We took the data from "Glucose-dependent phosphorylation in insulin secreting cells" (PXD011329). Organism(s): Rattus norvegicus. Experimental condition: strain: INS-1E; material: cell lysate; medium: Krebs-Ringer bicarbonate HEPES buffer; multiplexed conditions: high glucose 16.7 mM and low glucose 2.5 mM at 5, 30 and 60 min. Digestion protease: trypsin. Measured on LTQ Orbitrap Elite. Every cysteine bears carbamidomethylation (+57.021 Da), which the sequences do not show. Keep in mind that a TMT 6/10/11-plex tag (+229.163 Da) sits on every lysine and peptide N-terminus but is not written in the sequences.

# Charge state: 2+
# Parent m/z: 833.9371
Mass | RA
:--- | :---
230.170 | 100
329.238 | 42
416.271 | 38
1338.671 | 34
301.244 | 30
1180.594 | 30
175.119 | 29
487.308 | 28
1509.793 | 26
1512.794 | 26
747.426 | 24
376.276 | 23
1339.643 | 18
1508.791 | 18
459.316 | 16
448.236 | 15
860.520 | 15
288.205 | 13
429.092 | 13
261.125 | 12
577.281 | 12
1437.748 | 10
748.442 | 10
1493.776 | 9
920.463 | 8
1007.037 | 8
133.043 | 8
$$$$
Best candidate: VSAPYITEECLR
Est. probability: 99%
Competing matches: n/a
Precursor mass error: -0.2 ppm; Intensity explained: 63%; Backbone bonds with an ion: 9 of 11; From protein: Ubiquitin-protein ligase E3C (Ube3c, D3ZHB7); Protein positions: 386-397; Neutral mass: 1665.860 Da
Peak labels: 133.04 (immonium C(cam)); 175.12 (y1); 230.17 (tag ion); 261.13 (PY internal); 288.21 (y2); 301.24 (a1); 329.24 (b1); 416.27 (b2); 448.24 (y3); 459.32 (a3); 487.31 (b3); 577.28 (y4); 747.43 (b5); 860.52 (b6); 920.46 (y7)